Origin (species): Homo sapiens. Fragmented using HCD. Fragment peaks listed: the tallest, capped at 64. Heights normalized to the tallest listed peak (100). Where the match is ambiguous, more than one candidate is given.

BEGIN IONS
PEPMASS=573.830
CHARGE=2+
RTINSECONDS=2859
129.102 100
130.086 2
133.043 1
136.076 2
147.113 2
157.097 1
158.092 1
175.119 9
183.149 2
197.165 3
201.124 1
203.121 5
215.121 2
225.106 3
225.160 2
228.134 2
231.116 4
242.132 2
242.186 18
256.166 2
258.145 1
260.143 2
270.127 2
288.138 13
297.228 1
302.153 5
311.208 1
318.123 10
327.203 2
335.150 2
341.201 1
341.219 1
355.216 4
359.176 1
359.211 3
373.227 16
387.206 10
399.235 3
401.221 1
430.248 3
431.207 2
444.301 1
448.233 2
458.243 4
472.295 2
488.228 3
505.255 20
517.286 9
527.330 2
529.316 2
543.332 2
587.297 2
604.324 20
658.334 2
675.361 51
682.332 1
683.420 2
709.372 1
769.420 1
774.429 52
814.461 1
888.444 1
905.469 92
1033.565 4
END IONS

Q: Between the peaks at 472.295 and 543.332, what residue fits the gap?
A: The gap is 71.037, which matches alanine (A), residue mass 71.037.

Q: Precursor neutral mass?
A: From (m/z − 1.00728) × 2 we get 1145.645 Da.

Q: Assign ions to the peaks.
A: 175.119 y1; 335.150 y2; 448.233 y3; 505.255 y4; 604.324 y5; 675.361 y6; 774.429 y7; 905.469 y8; 1033.565 y9; 517.286 y9 2+; 242.186 b2; 373.227 b3; 472.295 b4; 543.332 b5; 158.092 y1-NH3; 318.123 y2-NH3; 431.207 y3-NH3; 488.228 y4-NH3; 587.297 y5-NH3; 658.334 y6-NH3; 888.444 y8-NH3; 225.160 b2-NH3; 355.216 b3-H2O; 444.301 a4; 129.102 int. VG-CO; 157.097 int. VG; 203.121 int. MV-CO; 228.134 int. AVG; 231.116 int. MV; 260.143 int. KM; 302.153 int. MVA; 327.203 int. VAVG; 341.219 int. AVGI; 359.211 int. KMV; 401.221 int. MVAV; 430.248 int. KMVA; 133.043 imm C(cam)

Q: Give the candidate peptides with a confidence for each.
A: {"IKMVAVGIC[+57.0215]R": "99%"}

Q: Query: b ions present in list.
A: b2, b3, b4 and b5.

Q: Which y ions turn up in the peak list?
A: y1, y2, y3, y4, y5, y6, y7, y8 and y9.